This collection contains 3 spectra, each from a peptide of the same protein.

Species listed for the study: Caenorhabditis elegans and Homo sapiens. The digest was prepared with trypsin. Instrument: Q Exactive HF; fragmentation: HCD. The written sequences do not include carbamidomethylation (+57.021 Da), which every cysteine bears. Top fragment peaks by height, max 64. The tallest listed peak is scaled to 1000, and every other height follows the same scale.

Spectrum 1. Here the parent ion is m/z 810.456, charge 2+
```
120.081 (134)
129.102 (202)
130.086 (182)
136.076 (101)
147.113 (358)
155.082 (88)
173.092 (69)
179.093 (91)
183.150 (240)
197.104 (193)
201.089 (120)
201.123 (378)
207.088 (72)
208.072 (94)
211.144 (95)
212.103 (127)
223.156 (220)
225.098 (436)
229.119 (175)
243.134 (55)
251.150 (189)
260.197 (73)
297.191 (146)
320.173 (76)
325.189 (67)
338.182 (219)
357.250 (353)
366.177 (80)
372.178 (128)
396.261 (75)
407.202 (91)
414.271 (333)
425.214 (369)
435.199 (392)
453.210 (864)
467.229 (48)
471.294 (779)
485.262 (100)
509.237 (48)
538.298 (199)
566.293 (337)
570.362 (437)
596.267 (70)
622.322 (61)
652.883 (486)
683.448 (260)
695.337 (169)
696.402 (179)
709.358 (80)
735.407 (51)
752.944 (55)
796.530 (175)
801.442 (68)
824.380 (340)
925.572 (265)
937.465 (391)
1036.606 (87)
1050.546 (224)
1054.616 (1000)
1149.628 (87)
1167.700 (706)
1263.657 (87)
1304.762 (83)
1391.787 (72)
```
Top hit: DLSHIEEIIVGGPIK, probability 99%
Fragment annotation: 129.102 (y1-H2O), 130.086 (y1-NH3), 147.113 (y1), 155.082 (internal GP), 183.150 (internal PI-CO), 197.104 (internal SH-CO), 201.123 (a2), 207.088 (internal SH-H2O), 211.144 (internal PI), 212.103 (internal GGP), 223.156 (internal HI-CO), 225.098 (internal SH), 229.119 (b2), 243.134 (internal IE), 251.150 (internal HI), 260.197 (y2), 320.173 (internal LSH-H2O), 325.189 (internal GGPI), 338.182 (internal LSH), 357.250 (y3), 372.178 (internal IEE), 396.261 (y4-H2O), 414.271 (y4), 425.214 (a4), 435.199 (b4-H2O), 453.210 (b4), 467.229 (internal SHIE), 471.294 (y5), 485.262 (internal IEEI), 509.237 (internal HIEE), 538.298 (a5), 566.293 (b5), 570.362 (y6), 652.883 (y12 2+), 683.448 (y7), 695.337 (b6), 696.402 (y13 2+), 752.944 (y14 2+), 796.530 (y8), 824.380 (b7), 925.572 (y9), 937.465 (b8), 1036.606 (y10-H2O), 1050.546 (b9), 1054.616 (y10), 1167.700 (y11), 1263.657 (b12), 1304.762 (y12), 1391.787 (y13)

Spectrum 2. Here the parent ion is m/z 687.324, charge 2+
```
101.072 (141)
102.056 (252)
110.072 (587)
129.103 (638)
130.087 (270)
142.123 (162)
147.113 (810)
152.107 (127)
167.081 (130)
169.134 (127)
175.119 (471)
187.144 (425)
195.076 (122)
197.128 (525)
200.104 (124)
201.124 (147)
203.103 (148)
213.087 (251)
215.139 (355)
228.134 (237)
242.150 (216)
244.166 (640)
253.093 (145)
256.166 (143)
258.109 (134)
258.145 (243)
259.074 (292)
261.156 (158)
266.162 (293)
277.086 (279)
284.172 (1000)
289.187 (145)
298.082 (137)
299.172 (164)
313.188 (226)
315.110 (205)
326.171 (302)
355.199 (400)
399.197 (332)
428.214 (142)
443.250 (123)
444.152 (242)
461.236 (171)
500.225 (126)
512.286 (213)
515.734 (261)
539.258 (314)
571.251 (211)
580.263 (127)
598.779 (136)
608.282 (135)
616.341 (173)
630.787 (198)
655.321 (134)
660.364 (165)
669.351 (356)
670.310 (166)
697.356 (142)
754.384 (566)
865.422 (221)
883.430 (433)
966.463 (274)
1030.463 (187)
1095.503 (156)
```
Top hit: LTEM(+15.99)EGGQIDHK, probability 99%
Fragment annotation: 101.072 (imm. Q), 102.056 (imm. E), 110.072 (imm. H), 129.103 (y1-H2O), 130.087 (y1-NH3), 147.113 (y1), 187.144 (a2), 197.128 (b2-H2O), 215.139 (b2), 242.150 (internal QI), 253.093 (internal DH), 259.074 (internal EM(+15.99)-H2O), 266.162 (y2-H2O), 277.086 (internal EM(+15.99)), 284.172 (y2), 299.172 (internal GQI), 326.171 (b3-H2O), 399.197 (y3), 512.286 (y4), 515.734 (y9 2+), 571.251 (y10-H2O 2+), 580.263 (y10 2+), 598.779 (y11-CH4SO 2+), 630.787 (y11 2+), 655.321 (p-CH4SO 2+), 670.310 (b7-CH4SO), 697.356 (y6), 754.384 (y7), 865.422 (y8-H2O), 883.430 (y8), 966.463 (y9-CH4SO), 1030.463 (y9), 1095.503 (y10-CH4SO)

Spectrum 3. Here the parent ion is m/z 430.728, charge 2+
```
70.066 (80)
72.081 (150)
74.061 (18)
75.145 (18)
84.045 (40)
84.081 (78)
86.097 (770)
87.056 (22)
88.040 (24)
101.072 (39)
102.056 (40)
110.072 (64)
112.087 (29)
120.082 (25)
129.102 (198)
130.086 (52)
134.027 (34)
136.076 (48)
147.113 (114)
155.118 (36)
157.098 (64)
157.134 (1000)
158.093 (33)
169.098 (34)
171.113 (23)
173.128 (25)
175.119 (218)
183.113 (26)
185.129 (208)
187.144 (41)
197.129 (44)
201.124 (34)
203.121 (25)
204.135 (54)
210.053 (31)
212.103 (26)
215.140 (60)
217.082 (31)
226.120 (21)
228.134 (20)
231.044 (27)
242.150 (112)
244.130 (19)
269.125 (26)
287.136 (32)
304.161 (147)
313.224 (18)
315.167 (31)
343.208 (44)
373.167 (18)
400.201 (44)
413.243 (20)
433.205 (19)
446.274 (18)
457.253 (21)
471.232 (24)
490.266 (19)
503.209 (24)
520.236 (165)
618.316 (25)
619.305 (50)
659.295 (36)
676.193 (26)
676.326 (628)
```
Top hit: AIGVSEER, probability 99%
Fragment annotation: 72.081 (imm. V), 84.045 (imm. E-H2O), 86.097 (imm. L/I), 102.056 (imm. E), 112.087 (imm. R-NH3), 129.102 (internal GV-CO), 157.098 (internal GV), 157.134 (a2), 158.093 (y1-NH3), 171.113 (internal IG), 175.119 (y1), 185.129 (b2), 217.082 (internal SE), 226.120 (internal GVS-H2O), 242.150 (b3), 244.130 (internal GVS), 287.136 (y2-NH3), 304.161 (y2), 433.205 (y3), 503.209 (y4-NH3), 520.236 (y4), 619.305 (y5), 659.295 (y6-NH3), 676.326 (y6)

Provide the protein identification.
Mitochondrial proton/calcium exchanger protein (letm-1, Q9XVM0, Caenorhabditis elegans).

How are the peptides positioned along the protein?
AIGVSEER (327-334), LTEMEGGQIDHK (393-404), DLSHIEEIIVGGPIK (505-519).

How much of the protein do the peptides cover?
4% of the sequence (35 out of 784 residues).